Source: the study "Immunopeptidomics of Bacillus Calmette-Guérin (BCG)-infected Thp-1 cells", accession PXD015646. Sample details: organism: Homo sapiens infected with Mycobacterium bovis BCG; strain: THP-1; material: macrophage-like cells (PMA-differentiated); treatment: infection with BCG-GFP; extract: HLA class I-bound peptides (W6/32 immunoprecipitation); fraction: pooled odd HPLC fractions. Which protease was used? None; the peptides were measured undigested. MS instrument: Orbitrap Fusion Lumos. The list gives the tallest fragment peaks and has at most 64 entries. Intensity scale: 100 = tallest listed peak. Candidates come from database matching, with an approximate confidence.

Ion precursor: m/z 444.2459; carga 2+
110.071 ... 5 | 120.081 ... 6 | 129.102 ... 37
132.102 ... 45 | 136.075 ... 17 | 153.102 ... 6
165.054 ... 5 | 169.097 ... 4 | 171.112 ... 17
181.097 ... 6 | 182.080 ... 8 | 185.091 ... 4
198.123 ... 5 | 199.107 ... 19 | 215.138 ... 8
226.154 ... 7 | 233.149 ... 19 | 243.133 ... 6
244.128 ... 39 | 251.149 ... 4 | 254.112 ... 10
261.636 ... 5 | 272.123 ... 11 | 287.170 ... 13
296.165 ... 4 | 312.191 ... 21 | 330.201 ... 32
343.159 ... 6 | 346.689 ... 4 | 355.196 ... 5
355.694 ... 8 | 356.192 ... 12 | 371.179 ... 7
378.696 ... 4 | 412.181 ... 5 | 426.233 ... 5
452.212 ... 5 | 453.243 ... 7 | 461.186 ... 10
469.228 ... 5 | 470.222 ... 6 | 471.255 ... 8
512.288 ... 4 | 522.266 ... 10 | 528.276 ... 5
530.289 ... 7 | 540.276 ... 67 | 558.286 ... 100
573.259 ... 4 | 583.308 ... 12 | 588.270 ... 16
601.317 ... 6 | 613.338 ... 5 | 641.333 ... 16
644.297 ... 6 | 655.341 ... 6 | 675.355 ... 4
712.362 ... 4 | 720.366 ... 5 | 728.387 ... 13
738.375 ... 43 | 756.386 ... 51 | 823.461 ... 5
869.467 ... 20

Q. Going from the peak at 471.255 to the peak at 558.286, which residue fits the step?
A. Observed 87.031, residue mass 87.032, matched to serine (S).

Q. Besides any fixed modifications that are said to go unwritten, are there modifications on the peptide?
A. Negative.

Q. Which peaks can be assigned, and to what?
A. y1 = 132.102, y2 = 233.149, y3 = 330.201, y6 = 601.317, b3 = 287.170, b5 = 471.255, b6 = 558.286, b7 = 655.341, b8 = 756.386, b8(2+) = 378.696, y2-H2O = 215.138, y3-H2O = 312.191, y6-H2O = 583.308, b2-H2O = 198.123, b2-NH3 = 199.107, b5-H2O = 453.243, b6-H2O = 540.276, b8-H2O = 738.375, a6 = 530.289, a8 = 728.387, internal-AP = 169.097, internal-PS = 185.091, internal-PSS-H2O = 254.112, internal-PSS = 272.123, internal-SAPS = 343.159, internal-PSSPT = 470.222

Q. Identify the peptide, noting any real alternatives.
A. KSAPSSPTL
Certainty: very high, 99%

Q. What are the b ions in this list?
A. b3, b5, b6, b7 and b8.